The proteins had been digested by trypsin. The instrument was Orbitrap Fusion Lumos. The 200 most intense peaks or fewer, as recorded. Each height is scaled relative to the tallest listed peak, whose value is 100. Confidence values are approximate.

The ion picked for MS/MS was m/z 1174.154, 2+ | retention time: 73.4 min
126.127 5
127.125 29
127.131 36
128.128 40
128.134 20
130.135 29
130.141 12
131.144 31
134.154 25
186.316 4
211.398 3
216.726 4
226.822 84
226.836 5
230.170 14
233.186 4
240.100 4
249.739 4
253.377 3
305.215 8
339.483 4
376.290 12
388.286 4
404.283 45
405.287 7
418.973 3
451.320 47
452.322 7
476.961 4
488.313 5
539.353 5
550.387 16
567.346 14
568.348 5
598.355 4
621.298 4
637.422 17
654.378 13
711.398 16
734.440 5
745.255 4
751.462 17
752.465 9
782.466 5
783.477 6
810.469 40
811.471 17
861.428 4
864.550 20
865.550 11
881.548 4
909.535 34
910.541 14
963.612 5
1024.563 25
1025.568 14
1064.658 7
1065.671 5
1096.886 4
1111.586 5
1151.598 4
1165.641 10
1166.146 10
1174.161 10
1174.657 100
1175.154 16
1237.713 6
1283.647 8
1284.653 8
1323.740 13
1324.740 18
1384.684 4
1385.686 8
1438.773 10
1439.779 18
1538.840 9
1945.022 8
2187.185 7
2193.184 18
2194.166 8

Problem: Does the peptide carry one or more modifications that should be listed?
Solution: Yes. Mods: a TMTpro tag on the N-terminus, deamidation on N7 and a TMTpro tag on K17.

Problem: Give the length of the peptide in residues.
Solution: 17 amino acid residues.

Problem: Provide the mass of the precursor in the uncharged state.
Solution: 2346.293 Da, i.e. (m/z − 1.00728) × 2.

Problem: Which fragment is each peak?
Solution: 451.320 = y1, 550.387 = y2, 637.422 = y3, 751.462 = y4, 864.550 = y5, 963.612 = y6, 1064.658 = y7, 1323.740 = y10, 1438.773 = y11, 404.283 = b1, 567.346 = b2, 654.378 = b3, 711.398 = b4, 810.469 = b5, 909.535 = b6, 1024.563 = b7, 1111.586 = b8, 1283.647 = b10, 1384.684 = b11, 734.440 = y4-NH3, 1151.598 = b9-NH3, 376.290 = a1, 539.353 = a2, 1165.641 = precursor-NH3++, 305.215 = intact tag, 126.127 = reporter ion, 127.125 = reporter ion, 127.131 = reporter ion, 128.128 = reporter ion, 128.134 = reporter ion, 130.135 = reporter ion, 130.141 = reporter ion, 131.144 = reporter ion, 134.154 = reporter ion, 405.287 = b1 13C, 452.322 = y1 13C, 568.348 = b2 13C, 752.465 = y4 13C, 811.471 = b5 13C, 865.550 = y5 13C, 910.541 = b6 13C, 1025.568 = b7 13C, 1166.146 = precursor-NH3++ 13C, 1284.653 = b10 13C, 1324.740 = y10 13C

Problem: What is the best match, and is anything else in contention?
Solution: (+304.21)-VYSGVVN(+0.98)SGDTVLNSVK(+304.21) (confidence 0.99)